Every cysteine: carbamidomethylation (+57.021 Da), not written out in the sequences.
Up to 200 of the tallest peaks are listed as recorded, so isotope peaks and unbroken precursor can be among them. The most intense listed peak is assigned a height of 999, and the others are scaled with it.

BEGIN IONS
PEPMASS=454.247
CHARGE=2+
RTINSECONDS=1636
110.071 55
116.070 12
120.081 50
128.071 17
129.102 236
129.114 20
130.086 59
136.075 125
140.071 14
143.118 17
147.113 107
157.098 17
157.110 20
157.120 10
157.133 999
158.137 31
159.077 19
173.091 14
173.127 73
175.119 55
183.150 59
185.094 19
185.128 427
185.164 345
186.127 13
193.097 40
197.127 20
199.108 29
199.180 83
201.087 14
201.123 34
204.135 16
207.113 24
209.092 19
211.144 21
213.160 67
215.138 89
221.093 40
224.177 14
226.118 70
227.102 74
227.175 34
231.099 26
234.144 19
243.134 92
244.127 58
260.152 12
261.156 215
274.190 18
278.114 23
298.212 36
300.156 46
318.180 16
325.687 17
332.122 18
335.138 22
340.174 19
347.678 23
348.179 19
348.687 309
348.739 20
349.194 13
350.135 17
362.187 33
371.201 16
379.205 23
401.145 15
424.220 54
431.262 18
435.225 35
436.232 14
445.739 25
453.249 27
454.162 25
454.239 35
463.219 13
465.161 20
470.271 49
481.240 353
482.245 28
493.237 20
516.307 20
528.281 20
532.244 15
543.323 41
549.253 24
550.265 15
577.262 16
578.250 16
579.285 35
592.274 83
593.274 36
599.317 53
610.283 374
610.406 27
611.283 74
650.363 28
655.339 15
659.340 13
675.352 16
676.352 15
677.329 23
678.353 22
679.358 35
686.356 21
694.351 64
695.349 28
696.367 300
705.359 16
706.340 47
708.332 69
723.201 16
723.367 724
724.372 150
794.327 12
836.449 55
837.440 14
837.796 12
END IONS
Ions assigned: 157.133: a2 | 723.367: y6 | 185.128: b2 | 610.283: y5 | 481.240: y4 | 129.102: y1-H2O | 261.156: y2 | 724.372: y6 M+1 | 136.075: immonium Y | 147.113: y1 | 243.134: internal-LE | 215.138: internal-LE-CO | 592.274: y5-H2O | 199.180: internal-LL-CO | 611.283: y5 M+1 | 130.086: y1-NH3 | 244.127: y2-NH3 | 836.449: y7 | 424.220: y3 | 706.340: y6-NH3 | 300.156: internal-LEG | 193.097: internal-GY-CO | 221.093: internal-GY | 298.212: b3 | 593.274: y5-H2O M+1 | 227.175: internal-LL | 362.187: y6++ | 158.137: a2 M+1 | 482.245: y4 M+1 | 445.739: precursor-NH3++ | 278.114: internal-YN | 332.122: internal-EGY-H2O | 350.135: internal-EGY | 705.359: y6-H2O | 463.219: internal-LEGY
Putative peptide: ALLEGYNK (secure, 99%)
Modifications: none; Molecular formula: C41H66N10O13; Matched intensity: 61%; Cleavages seen: 7 of 7; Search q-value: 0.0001; Protein match: Dynactin subunit 3 (Dctn3, Q9Z0Y1); Location: 149-156; Order taken from the database: none

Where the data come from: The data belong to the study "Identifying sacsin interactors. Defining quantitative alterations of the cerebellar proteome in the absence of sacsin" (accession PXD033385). The study's record names Homo sapiens and Mus musculus. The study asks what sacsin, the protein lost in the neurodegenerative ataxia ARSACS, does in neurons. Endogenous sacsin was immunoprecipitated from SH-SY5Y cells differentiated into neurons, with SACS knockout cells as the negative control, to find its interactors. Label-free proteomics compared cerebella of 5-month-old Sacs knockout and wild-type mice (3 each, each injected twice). Sample conditions: strain: C57BL/6; material: cerebellum; genotype: wild type; extract: whole tissue lysate (8 M urea); method: Orbitrap Exploris 480. The enzyme used for digestion was trypsin. The data were collected using HCD fragmentation.